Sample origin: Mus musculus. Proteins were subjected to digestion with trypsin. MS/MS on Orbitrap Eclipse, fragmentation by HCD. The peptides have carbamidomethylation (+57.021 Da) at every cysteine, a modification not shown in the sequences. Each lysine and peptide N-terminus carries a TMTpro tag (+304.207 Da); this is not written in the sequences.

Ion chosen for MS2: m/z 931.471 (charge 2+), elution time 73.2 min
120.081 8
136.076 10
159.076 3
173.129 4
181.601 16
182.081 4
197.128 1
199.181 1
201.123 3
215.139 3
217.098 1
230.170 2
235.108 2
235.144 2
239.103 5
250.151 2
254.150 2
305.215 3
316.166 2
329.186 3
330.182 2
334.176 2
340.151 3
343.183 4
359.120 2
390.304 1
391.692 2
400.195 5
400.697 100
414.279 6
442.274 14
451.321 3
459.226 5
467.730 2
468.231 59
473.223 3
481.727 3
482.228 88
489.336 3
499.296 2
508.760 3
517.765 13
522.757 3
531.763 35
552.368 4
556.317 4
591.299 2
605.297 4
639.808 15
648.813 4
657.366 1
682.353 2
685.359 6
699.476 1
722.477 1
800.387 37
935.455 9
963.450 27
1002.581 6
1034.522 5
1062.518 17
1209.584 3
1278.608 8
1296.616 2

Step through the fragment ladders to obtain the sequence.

With m/z 931.471 and charge 2+, the precursor has a neutral mass of 1860.927 Da.

The y ladder begins at 19.018 (water plus a proton) and is read from the C-terminus:
y1 182.081: +163.063 = Y
y2 239.103: +57.022 = G
y3 340.151: +101.048 = T
From the last y ion up to MH+: 1521.78 = unidentified residues

b fragments, read from the N-terminus, starting with one proton (1.007):
b1 442.274: +441.267 = H with the terminal +304.21
b2 499.296: +57.022 = G
b3 556.317: +57.021 = G
b4 685.359: +129.042 = E
b5 800.387: +115.028 = D
b6 963.450: +163.063 = Y
b7 1062.518: +99.068 = V
b8 1209.584: +147.066 = F
b9 1296.616: +87.032 = S

The complement of y 340.151 lies 226.18 from b 1296.616: a gap consistent with L/I + L/I

These steps get as far as HGGEDYVFS[226.18]TGY, leaving the gaps open.

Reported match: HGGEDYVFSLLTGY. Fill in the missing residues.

226.18: LL, 226.168 by calculation
Its calculated mass is 1860.922 Da, and the precursor gives 1860.927.

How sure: 0.99
Explained peaks:
800.387 b5
531.763 b7^2
963.450 b6
1062.518 b7
639.808 b9-18^2
442.274 b1
136.076 immonium Y
935.455 a6
1278.608 b9-18
120.081 immonium F
685.359 b4
414.279 a1
1034.522 a7
239.103 y2
605.297 b8^2
182.081 y1
556.317 b3
648.813 b9^2
1209.584 b8
340.151 y3
305.215 whole tag
522.757 b7-18^2
499.296 b2
316.166 VFS-18 internal
334.176 VFS internal
1296.616 b9
359.120 GGED internal
657.366 a4